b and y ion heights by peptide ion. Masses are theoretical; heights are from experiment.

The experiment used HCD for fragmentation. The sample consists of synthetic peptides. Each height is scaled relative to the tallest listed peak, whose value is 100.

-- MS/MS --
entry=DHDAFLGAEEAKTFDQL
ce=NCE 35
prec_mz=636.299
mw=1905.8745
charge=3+
#MZ|RelativeIntensity|Annotation
132.102|49|y1+
253.093|63|b2+
260.160|7|y2+
350.158|3|b6++
368.120|59|b3+
375.187|2|y3+
378.669|8|b7++
414.188|2|b8++
439.157|88|b4+
586.226|100|b5+
623.304|2|y5+
693.320|8|b13++
699.310|36|b6+
751.398|9|y6+
756.331|65|b7+
822.436|13|y7+
824.368|5|b15++
827.368|32|b8+
951.478|8|y8+
956.411|13|b9+
1085.453|10|b10+
1156.491|9|b11+

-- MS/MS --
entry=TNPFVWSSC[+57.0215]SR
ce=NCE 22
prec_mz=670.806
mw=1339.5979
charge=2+
#MZ|RelativeIntensity|Annotation
175.119|1|y1+
216.098|16|b2+
262.151|1|y2+
313.151|2|b3+
422.182|2|y3+
441.200|1|y7++
460.219|6|b4+
509.214|5|y4+
559.287|11|b5+
563.261|100|y9++
596.246|12|y5+
620.282|2|y10++
745.367|3|b6+
782.325|35|y6+
832.399|2|b7+
881.393|12|y7+
919.431|1|b8+
1028.462|3|y8+
1125.515|22|y9+

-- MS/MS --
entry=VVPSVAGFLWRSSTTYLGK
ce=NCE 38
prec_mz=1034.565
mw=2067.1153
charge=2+
#MZ|RelativeIntensity|Annotation
147.113|29|y1+
199.144|27|b2+
204.134|100|y2+
317.218|52|y3+
383.229|4|b4+
480.282|22|y4+
581.329|4|y5+
682.377|5|y6+
758.401|3|y13++
843.454|4|y15++
856.441|10|y8+
886.970|9|y16++
935.497|51|y17++
985.031|3|y18++
1012.542|12|y9+
1198.621|25|y10+
1311.706|20|y11+
1458.774|11|y12+
1515.795|28|y13+
1586.833|23|y14+
1588.848|4|b15+
1869.986|5|y17+

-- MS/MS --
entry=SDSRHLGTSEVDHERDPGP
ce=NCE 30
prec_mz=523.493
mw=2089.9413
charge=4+
#MZ|RelativeIntensity|Annotation
116.071|34|y1+
173.092|12|y2+
203.066|12|b2+
270.145|42|y3+
292.133|24|b5++
348.675|36|b6++
377.186|23|b7++
404.191|47|y7++
427.709|4|b8++
446.199|8|b4+
461.704|7|y8++
471.225|8|b9++
474.552|12|b13+++
503.571|7|y14+++
511.239|13|y9++
535.747|30|b10++
541.273|19|y5+
575.760|7|y10++
583.258|72|b5+
585.281|13|b11++
607.942|59|b16+++
619.276|23|y11++
630.301|57|y17+++
640.293|10|b17+++
642.794|45|b12++
659.300|68|b18+++
668.644|30|y18+++
669.800|30|y12++
670.315|47|y6+
696.342|5|b6+
698.310|100|y13++
754.852|16|y14++
807.374|11|y7+
922.401|11|y8+

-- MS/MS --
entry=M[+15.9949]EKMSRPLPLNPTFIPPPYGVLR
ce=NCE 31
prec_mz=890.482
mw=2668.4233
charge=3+
#MZ|RelativeIntensity|Annotation
175.119|4|y1+
352.708|3|y6++
401.235|9|y7++
449.761|22|y8++
657.339|8|b11++
704.409|4|y6+
756.389|7|b13++
801.462|13|y7+
829.923|7|b14++
886.465|4|b15++
898.515|100|y8+
989.491|5|b8+
1011.599|12|y9+
1158.667|8|y10+
1199.628|4|b10+
1259.715|3|y11+
1313.670|10|b11+
1356.767|7|y12+

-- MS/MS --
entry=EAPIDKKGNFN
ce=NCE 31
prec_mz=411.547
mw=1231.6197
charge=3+
#MZ|RelativeIntensity|Annotation
133.061|59|y1+
201.087|12|b2+
280.129|67|y2+
468.251|100|y8++
516.777|67|y9++
552.296|8|y10++
579.289|10|y5+
707.383|9|y6+
822.410|39|y7+
935.495|10|y8+

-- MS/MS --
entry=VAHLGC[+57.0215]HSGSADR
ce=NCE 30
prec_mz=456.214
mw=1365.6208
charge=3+
#MZ|RelativeIntensity|Annotation
171.113|10|b2+
175.119|43|y1+
308.172|47|b3+
361.183|4|y3+
365.167|24|y7++
388.187|6|b7++
421.256|4|b4+
445.183|6|y8++
448.215|13|y4+
473.693|45|y9++
505.237|73|y5+
530.235|95|y10++
592.269|100|y6+
598.765|55|y11++
634.283|21|y12++
638.308|14|b6+
729.327|22|y7+
946.380|27|y9+
1059.464|12|y10+

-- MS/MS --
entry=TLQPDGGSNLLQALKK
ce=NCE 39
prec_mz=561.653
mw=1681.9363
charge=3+
#MZ|RelativeIntensity|Annotation
147.113|100|y1+
215.139|80|b2+
275.208|50|y2+
343.198|16|b3+
388.292|20|y3+
459.329|33|y4+
564.840|24|y11++
587.388|36|y5+
622.354|17|y12++
670.880|44|y13++
700.472|35|y6+
813.556|10|y7+
1014.631|5|y9+
1128.674|19|y11+
1243.700|25|y12+

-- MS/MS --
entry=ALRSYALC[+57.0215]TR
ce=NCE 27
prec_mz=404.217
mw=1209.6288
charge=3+
#MZ|RelativeIntensity|Annotation
171.118|1|b3++
175.119|7|y1+
185.128|2|b2+
218.602|5|y3++
275.144|9|y4++
276.167|16|y2+
296.166|2|b5++
310.663|1|y5++
331.685|4|b6++
341.230|3|b3+
388.227|1|b7++
428.262|3|b4+
436.197|100|y3+
468.242|1|b8++
513.761|15|y8++
549.281|51|y4+
570.303|12|y9++
591.325|27|b5+
620.318|14|y5+
662.362|65|b6+
775.446|7|b7+
783.382|1|y6+
870.414|1|y7+

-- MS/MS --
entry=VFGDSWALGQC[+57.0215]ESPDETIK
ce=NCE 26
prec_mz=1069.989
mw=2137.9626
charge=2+
#MZ|RelativeIntensity|Annotation
147.113|4|y1+
247.144|6|b2+
260.197|4|y2+
304.166|1|b3+
361.245|6|y3+
419.193|7|b4+
490.287|5|y4+
506.225|4|b5+
605.314|1|y5+
688.822|1|y12++
692.304|8|b6+
702.367|29|y6+
724.340|2|y13++
763.341|14|b7+
789.399|22|y7+
817.380|5|y14++
860.896|1|y15++
876.425|12|b8+
918.441|9|y8+
933.446|2|b9+
946.920|3|y17++
1020.454|4|y18++
1061.505|15|b10+
1078.472|27|y9+
1206.531|13|y10+
1221.536|2|b11+
1263.552|100|y11+
1350.578|2|b12+
1376.636|47|y12+
1437.610|3|b13+
1447.673|40|y13+
1633.753|7|y14+
1720.785|4|y15+
1892.833|2|y17+

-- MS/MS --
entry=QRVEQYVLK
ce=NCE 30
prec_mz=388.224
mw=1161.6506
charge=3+
#MZ|RelativeIntensity|Annotation
143.087|2|b2++
147.113|95|y1+
180.136|4|y3++
257.143|2|b4++
260.197|100|y2+
261.668|2|y4++
285.167|16|b2+
321.172|2|b5++
359.265|40|y3+
384.235|8|b3+
513.278|71|b4+
517.803|7|y8++
522.329|35|y4+
641.337|35|b5+
650.387|5|y5+
804.400|10|b6+

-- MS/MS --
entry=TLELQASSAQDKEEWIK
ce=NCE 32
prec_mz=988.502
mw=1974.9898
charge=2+
#MZ|RelativeIntensity|Annotation
147.113|37|y1+
215.139|100|b2+
260.197|24|y2+
344.182|90|b3+
446.276|18|y3+
457.266|42|b4+
656.361|28|b6+
760.373|18|y13++
832.456|30|y6+
1075.542|25|y8+
1146.579|25|y9+
1233.611|18|y10+
1320.643|49|y11+
1391.680|54|y12+

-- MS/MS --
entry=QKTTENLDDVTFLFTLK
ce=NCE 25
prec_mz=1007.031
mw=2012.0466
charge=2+
#MZ|RelativeIntensity|Annotation
147.113|30|y1+
257.161|40|b2+
260.197|34|y2+
358.208|48|b3+
361.245|75|y3+
459.256|13|b4+
508.313|73|y4+
588.299|34|b5+
621.397|29|y5+
768.465|44|y6+
815.426|19|b7+
869.513|55|y7+
877.436|14|b15++
930.453|22|b8+
943.001|36|y16++
968.582|39|y8+
1045.480|22|b9+
1083.609|73|y9+
1198.635|100|y10+
1245.596|13|b11+
1311.719|60|y11+
1425.762|85|y12+
1554.805|32|y13+
1655.853|39|y14+
1756.900|77|y15+

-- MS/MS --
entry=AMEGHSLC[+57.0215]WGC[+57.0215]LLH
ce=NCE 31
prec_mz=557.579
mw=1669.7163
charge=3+
#MZ|RelativeIntensity|Annotation
156.077|100|y1+
203.085|22|b2+
269.161|29|y2+
271.641|3|y4++
300.152|2|y5++
307.124|1|b6++
332.127|1|b3+
382.245|13|y3+
393.192|2|y6++
443.681|2|b8++
473.207|4|y7++
526.208|5|b5+
536.721|1|b9++
542.276|16|y4+
565.231|1|b10++
599.297|63|y5+
613.240|9|b6+
641.795|16|y10++
670.305|12|y11++
726.324|30|b7+
734.827|41|y12++
785.376|34|y6+
800.347|12|y13++
886.355|21|b8+
945.407|19|y7+
1058.491|10|y8+
1072.434|1|b9+
1145.523|16|y9+